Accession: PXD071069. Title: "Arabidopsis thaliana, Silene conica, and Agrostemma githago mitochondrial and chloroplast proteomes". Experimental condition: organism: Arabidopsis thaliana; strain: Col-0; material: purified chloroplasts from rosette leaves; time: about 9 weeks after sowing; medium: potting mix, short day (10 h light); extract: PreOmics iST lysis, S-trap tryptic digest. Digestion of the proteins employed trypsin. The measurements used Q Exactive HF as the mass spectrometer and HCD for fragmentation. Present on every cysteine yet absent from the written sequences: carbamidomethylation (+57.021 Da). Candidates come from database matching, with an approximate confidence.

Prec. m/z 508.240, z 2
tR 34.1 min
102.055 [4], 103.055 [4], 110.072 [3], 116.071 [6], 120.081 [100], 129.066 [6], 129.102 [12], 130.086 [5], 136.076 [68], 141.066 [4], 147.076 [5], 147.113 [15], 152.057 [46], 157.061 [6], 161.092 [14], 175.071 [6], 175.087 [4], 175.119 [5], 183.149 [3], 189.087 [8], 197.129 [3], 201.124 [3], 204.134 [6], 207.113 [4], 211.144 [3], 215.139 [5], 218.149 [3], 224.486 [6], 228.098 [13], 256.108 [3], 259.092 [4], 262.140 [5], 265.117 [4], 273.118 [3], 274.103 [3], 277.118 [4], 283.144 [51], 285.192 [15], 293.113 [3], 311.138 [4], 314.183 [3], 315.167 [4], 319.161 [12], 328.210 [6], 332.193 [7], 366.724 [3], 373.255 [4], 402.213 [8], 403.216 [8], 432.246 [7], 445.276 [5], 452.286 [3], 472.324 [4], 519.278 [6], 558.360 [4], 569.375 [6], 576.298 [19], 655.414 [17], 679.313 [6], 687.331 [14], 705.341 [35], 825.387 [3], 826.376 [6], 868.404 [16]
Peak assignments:
| m/z | ion |
|---|---|
| 147.113 | y1 +K |
| 262.140 | y2 +D |
| 319.161 | y3 +G |
| 432.246 | y4 +L |
| 519.278 | y5 +S |
| 576.298 | y6 +G |
| 705.341 | y7 +E |
| 868.404 | y8 +Y |
| 311.138 | b2 +FY |
| 129.102 | y1-18 |
| 130.086 | y1-17 |
| 687.331 | y7-18 |
| 679.313 | b6-18 |
| 283.144 | a2 |
| 201.124 | internal SL |
| 265.117 | internal YE-28 |
| 274.103 | internal EGS |
| 293.113 | internal YE |
| 315.167 | internal GSLG |
| 102.055 | imm(E) |
| 120.081 | imm(F) |
| 136.076 | imm(Y) |
ID: FYEGSLGDK
Reliability: high, 99%
Modified residues: none | Chemical formula: C46H66N10O16 | Matched intensity: 59% | Bond coverage: 8 of 8 | Measured neutral mass: 1014.465 Da